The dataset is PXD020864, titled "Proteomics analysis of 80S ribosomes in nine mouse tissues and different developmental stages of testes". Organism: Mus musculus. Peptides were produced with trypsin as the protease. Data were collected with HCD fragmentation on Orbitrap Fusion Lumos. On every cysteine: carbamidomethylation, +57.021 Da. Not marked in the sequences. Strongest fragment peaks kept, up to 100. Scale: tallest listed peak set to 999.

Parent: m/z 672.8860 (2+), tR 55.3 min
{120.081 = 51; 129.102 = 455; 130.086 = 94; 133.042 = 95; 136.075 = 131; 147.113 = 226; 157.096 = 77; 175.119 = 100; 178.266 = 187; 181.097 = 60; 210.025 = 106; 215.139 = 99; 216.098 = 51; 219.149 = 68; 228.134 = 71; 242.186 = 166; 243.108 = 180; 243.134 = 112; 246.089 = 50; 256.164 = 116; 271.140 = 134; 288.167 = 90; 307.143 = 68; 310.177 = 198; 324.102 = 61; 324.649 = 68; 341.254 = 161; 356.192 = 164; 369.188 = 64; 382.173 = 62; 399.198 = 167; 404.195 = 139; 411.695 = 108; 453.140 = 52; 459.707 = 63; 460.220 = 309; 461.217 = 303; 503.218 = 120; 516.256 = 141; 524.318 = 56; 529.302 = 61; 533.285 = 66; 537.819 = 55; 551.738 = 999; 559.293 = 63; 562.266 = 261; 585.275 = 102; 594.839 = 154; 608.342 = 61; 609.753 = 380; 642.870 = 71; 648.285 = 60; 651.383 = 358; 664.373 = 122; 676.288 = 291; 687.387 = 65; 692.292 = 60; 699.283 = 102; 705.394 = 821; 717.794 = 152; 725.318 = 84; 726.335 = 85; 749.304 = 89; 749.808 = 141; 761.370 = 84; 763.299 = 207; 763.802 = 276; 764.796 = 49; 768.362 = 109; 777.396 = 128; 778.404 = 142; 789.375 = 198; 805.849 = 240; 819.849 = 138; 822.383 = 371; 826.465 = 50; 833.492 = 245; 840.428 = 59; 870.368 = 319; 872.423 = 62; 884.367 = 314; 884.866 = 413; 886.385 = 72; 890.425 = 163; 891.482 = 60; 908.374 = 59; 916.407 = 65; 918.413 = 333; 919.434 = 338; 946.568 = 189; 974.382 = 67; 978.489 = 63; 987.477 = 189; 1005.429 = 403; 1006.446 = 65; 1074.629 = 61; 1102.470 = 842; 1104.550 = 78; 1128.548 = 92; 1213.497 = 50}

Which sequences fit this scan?
(+43.01)-LNQLKPGLQYK
Est. probability: 90%

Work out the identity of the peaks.
129.102	a1
130.086	y1-NH3
136.075	Y immonium
147.113	y1
157.096	b1
271.140	b2
310.177	y2
356.192	internal NQL
382.173	b3-NH3
399.198	b3
529.302	y9-NH3++
537.819	y9++
594.839	y10++
608.342	y5
664.373	p-NH3++
705.394	y6
833.492	y7
946.568	y8
1074.629	y9

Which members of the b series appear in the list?
b1, b2 and b3.